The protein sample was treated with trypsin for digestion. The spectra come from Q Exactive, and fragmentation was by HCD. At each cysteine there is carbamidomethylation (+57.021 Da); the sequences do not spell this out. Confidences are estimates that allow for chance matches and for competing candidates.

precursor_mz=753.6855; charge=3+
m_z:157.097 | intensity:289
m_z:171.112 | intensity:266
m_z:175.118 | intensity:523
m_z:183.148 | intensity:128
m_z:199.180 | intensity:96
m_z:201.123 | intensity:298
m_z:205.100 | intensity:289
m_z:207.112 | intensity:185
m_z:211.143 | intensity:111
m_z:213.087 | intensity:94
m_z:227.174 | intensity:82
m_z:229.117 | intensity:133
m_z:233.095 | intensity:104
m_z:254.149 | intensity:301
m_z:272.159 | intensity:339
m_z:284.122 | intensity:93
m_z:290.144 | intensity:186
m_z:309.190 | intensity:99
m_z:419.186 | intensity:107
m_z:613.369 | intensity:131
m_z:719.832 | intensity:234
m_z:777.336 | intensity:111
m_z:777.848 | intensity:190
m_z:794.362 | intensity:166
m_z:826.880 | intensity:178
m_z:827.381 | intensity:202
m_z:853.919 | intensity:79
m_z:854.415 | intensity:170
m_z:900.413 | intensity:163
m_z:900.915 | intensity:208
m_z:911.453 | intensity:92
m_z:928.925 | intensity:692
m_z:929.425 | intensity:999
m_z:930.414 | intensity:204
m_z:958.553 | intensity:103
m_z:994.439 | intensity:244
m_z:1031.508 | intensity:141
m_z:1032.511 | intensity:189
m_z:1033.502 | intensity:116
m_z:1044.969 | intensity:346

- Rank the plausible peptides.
  GITMGFVDLMREDFVEEDR [99%]

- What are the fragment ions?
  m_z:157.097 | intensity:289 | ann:?
m_z:171.112 | intensity:266 | ann:b2
m_z:175.118 | intensity:523 | ann:y1
m_z:183.148 | intensity:128 | ann:?
m_z:199.180 | intensity:96 | ann:?
m_z:201.123 | intensity:298 | ann:internal DL-CO
m_z:205.100 | intensity:289 | ann:internal TM-CO
m_z:207.112 | intensity:185 | ann:?
m_z:211.143 | intensity:111 | ann:?
m_z:213.087 | intensity:94 | ann:?
m_z:227.174 | intensity:82 | ann:?
m_z:229.117 | intensity:133 | ann:internal DL
m_z:233.095 | intensity:104 | ann:internal TM
m_z:254.149 | intensity:301 | ann:b3-H2O
m_z:272.159 | intensity:339 | ann:b3
m_z:284.122 | intensity:93 | ann:?
m_z:290.144 | intensity:186 | ann:y2
m_z:309.190 | intensity:99 | ann:?
m_z:419.186 | intensity:107 | ann:y3
m_z:613.369 | intensity:131 | ann:?
m_z:719.832 | intensity:234 | ann:y11²⁺
m_z:777.336 | intensity:111 | ann:?
m_z:777.848 | intensity:190 | ann:?
m_z:794.362 | intensity:166 | ann:y6
m_z:826.880 | intensity:178 | ann:y13²⁺
m_z:827.381 | intensity:202 | ann:y13²⁺ isotope
m_z:853.919 | intensity:79 | ann:?
m_z:854.415 | intensity:170 | ann:?
m_z:900.413 | intensity:163 | ann:y14²⁺
m_z:900.915 | intensity:208 | ann:y14²⁺ isotope
m_z:911.453 | intensity:92 | ann:?
m_z:928.925 | intensity:692 | ann:y15²⁺
m_z:929.425 | intensity:999 | ann:y15²⁺ isotope
m_z:930.414 | intensity:204 | ann:?
m_z:958.553 | intensity:103 | ann:?
m_z:994.439 | intensity:244 | ann:y16²⁺
m_z:1031.508 | intensity:141 | ann:?
m_z:1032.511 | intensity:189 | ann:?
m_z:1033.502 | intensity:116 | ann:?
m_z:1044.969 | intensity:346 | ann:y17²⁺

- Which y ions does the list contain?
  y1, y2, y3, y6, y11, y13, y14, y15, y16 and y17.

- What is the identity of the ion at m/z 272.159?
  m/z 272.159: b3, the first 3 residues (GIT), charge 1+.